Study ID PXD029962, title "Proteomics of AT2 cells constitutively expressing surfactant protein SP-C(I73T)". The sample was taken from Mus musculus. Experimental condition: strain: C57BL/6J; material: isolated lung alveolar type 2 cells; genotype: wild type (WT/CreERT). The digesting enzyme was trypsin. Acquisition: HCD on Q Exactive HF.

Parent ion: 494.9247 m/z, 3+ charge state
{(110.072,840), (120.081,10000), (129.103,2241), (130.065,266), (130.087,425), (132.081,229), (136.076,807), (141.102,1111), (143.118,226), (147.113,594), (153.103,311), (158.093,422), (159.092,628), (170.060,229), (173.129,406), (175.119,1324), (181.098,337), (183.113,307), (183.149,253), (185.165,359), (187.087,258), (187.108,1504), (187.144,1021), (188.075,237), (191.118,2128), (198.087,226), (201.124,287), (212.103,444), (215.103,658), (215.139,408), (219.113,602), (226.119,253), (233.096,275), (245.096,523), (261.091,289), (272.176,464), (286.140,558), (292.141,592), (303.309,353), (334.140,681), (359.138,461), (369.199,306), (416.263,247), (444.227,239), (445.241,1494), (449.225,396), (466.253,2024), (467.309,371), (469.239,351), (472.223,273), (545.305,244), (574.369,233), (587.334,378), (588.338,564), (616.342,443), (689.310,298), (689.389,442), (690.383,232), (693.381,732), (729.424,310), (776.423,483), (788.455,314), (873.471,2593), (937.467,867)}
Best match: FADVIPM(ox)NLPH(cam)R
Match confidence: 80%
Next best: FADVIP(ox)MNLPH(cam)R, probability 5%
Source protein: Cytochrome P450 2F2 (Cyp2f2, P33267) | Position in protein: 359-370 | Organism: Mus musculus
Fragment ions (first sequence): y1 +R (175.119); y2 +H(cam) (369.199); y3 +P (466.253); y5 +NL (693.381); y7 +PM(ox) (937.467); y7++ (469.239); b2 +FA (219.113); b3 +D (334.140); y1-NH3 (158.093); y3-NH3 (449.225); y6-CH4SO (776.423); y7-CH4SO (873.471); a2 (191.118); internal DV-CO (187.108); internal DV (215.103); internal PM(ox) (245.096); internal ADV (286.140); internal PH(cam) (292.141); internal PM(ox)N (359.138); internal IPM(ox)N (472.223); imm(H) (110.072); imm(F) (120.081)